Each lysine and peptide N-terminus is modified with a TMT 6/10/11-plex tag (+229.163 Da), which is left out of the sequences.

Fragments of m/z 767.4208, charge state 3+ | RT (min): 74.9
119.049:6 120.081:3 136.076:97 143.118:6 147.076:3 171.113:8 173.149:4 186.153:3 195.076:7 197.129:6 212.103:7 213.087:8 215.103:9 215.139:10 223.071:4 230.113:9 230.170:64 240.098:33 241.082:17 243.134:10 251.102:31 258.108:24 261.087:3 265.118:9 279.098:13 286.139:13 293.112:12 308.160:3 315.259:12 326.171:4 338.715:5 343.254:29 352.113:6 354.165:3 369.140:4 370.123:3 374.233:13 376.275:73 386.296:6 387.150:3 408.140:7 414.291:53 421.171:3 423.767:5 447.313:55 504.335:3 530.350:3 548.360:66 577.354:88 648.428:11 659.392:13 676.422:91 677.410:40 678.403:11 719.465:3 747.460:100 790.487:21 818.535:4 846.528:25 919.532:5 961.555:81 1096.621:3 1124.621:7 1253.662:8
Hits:
1. LAYVAVDYEQELETAK	firm, 99%
Modified residues: only the fixed ones
Calculated mass: 2299.2353 Da
Precursor mass error: +2.3 ppm
Intensity explained: 87%
Backbone bonds with an ion: 14 of 15
Order not shown by the fragments: L12-E13
Interpreted peaks: 376.28: y1 | 447.31: y2 | 548.36: y3 | 790.49: y5 | 919.53: y6 | 343.25: b1 | 414.29: b2 | 577.35: b3 | 676.42: b4 | 747.46: b5 | 846.53: b6 | 961.56: b7 | 1124.62: b8 | 1253.66: b9 | 530.35: y3-H2O | 659.39: y4-H2O | 315.26: a1 | 386.30: a2 | 648.43: a4 | 719.47: a5 | 818.54: a6 | 1096.62: a8 | 143.12: internal VA-CO | 171.11: internal VA | 215.10: internal VD | 215.14: internal EL-CO | 230.11: internal EQ-CO | 240.10: internal EQ-H2O | 243.13: internal EL | 251.10: internal DY-CO | 258.11: internal EQ | 265.12: internal YE-CO | 279.10: internal DY | 286.14: internal AVD | 293.11: internal YE | 369.14: internal EQE-H2O | 387.15: internal EQE | 408.14: internal DYE | 421.17: internal YEQ | 136.08: Imm-Y | 230.17: cleaved tag

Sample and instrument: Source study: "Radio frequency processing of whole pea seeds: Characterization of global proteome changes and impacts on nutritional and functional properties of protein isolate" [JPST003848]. Source organism: Lathyrus oleraceus subsp. oleraceus. The sample: material: seed protein isolate. Peptides were generated by digestion with trypsin. Tandem mass spectra were obtained on Q Exactive by means of HCD fragmentation.